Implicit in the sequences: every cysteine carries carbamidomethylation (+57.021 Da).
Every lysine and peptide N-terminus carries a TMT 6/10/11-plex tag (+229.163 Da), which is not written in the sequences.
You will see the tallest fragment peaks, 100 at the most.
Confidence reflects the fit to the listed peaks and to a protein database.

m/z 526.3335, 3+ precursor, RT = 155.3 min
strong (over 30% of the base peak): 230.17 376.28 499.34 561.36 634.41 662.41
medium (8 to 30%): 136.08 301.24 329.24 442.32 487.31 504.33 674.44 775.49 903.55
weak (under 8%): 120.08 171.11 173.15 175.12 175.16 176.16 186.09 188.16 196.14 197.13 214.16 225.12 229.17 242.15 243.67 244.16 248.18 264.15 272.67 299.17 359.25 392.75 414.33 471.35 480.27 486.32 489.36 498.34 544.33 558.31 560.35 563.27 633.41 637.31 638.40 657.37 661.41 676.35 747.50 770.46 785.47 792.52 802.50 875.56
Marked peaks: imm(Y) 136.08 | int(LG) 171.11 | int(GQ) 186.09 | int(IQ-CO) 214.16 | cleaved tag 230.17 | int(IQ) 242.15 | y2-NH3²⁺ 244.16 | y3-NH3²⁺ 272.67 | int(QLG) 299.17 | a1 301.24 | b1 329.24 | y1-NH3 359.25 | y1 376.28 | a2 414.33 | b2 442.32 | a3 471.35 | y2-H2O 486.32 | y2-NH3 487.31 | b3 499.34 | y2 504.33 | y3-NH3 544.33 | y3 561.36 | a4 634.41 | b4 662.41 | y4 674.44 | a5 747.50 | b5 775.49 | y5-NH3 785.47 | y5 802.50 | a6 875.56 | b6 903.55
Potential peptides:
  VLGYIQLGQK (0.99)
Precursor error: +2.1 ppm
Intensity explained: 89%
Cleavages seen: 9 of 9
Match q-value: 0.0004
From protein: Aldehyde dehydrogenase X, mitochondrial (ALDH1B1, P30837)
Taxon: Homo sapiens
Measured neutral mass: 1575.979 Da

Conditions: Species: Homo sapiens. Experimental condition: material: lung tissue; clinical group: never-smoker lung adenocarcinoma without EGFR or ALK alteration; extract: tryptic peptides, high-pH reversed-phase fraction, global proteome; fraction: 6. The peptides result from digestion with trypsin. Instrument: Q Exactive (fragmentation by HCD).